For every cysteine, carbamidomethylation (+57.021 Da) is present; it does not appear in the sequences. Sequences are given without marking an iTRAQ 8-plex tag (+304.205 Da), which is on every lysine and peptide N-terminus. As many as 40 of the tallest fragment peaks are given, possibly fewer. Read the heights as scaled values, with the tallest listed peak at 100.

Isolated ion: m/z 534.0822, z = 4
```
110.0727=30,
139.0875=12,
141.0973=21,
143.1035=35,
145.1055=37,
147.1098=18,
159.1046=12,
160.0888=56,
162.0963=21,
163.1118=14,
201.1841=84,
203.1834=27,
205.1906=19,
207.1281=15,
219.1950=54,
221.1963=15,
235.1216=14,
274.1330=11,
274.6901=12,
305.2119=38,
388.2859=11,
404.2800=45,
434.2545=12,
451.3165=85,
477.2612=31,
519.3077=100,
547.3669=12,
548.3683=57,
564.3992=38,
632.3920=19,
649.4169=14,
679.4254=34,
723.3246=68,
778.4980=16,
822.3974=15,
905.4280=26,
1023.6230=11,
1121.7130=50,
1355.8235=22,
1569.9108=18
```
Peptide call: VDLKGPHVDLK 99%
Modifications: only the fixed ones
Formula: C76[13C]21H165N24[15N]3O25
Calculated monoisotopic mass: 2132.3086 Da
Share of listed intensity explained: 40%
Bonds covered: 8 of 10
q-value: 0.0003
Organism: Mus musculus
Precursor neutral mass: 2132.300 Da
Identified fragments: 110.07 -> Imm-H; 305.21 -> whole tag; 404.28 -> b1; 451.32 -> y1; 519.31 -> b2; 564.40 -> y2; 632.39 -> b3; 679.43 -> y3; 778.50 -> y4; 1121.71 -> b5; 1355.82 -> b7; 1569.91 -> b9

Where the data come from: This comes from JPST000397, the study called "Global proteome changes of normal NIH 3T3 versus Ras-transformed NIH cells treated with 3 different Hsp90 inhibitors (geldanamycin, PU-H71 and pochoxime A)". Taxon: Mus musculus. Protease used: trypsin. MS instrument: TripleTOF 5600.